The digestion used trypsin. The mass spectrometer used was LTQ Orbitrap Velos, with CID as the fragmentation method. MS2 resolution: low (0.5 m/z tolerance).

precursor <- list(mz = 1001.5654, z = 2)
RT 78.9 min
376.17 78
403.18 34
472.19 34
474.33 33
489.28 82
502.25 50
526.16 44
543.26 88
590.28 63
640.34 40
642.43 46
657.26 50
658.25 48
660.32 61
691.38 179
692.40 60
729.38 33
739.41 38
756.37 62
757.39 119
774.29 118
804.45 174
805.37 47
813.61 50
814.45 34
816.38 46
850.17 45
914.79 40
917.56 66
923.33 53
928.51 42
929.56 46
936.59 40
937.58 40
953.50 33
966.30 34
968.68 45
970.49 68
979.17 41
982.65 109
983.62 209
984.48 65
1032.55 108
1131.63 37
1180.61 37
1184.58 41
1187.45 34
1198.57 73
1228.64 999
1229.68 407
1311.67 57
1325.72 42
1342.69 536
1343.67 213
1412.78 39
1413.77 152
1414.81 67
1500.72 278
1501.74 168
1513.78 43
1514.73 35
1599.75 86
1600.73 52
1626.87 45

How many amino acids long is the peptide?
Residues: 19.

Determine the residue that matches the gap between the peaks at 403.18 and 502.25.
The residue mass of valine (V) is 99.07, which matches the gap of 99.07.

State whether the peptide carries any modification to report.
None to report.

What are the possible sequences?
GVFVVSANPVDILTTLTQK
Estimated confidence: confident

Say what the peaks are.
ion	m/z
y3	376.17
y4	489.28
y5	590.28
y6	691.38
y7	804.45
y8	917.56
y9	1032.55
y10	1131.63
y11	1228.64
y12	1342.69
y13	1413.77
y14	1500.72
y15	1599.75
b4	403.18
b5	502.25
b7	660.32
b8	774.29
b10	970.49
b12	1198.57
b13	1311.67
b14	1412.78
b15	1513.78
b16	1626.87
y4-NH3	472.19
y12-NH3	1325.72
b7-H2O	642.43
b8-H2O	756.37
b8-NH3	757.39
b10-NH3	953.50
b12-H2O	1180.61
a5	474.33
y6 iso1	692.40
y7 iso1	805.37
y11 iso1	1229.68
y12 iso1	1343.67
y13 iso1	1414.81
y14 iso1	1501.74
b15 iso1	1514.73
y15 iso1	1600.73

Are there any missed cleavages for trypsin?
Missed sites: 0.

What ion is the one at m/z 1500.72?
m/z 1500.72 is y14: the last 14 residues (SANPVDILTTLTQK), charge 1+.

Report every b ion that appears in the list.
b4, b5, b7, b8, b10, b12, b13, b14, b15 and b16.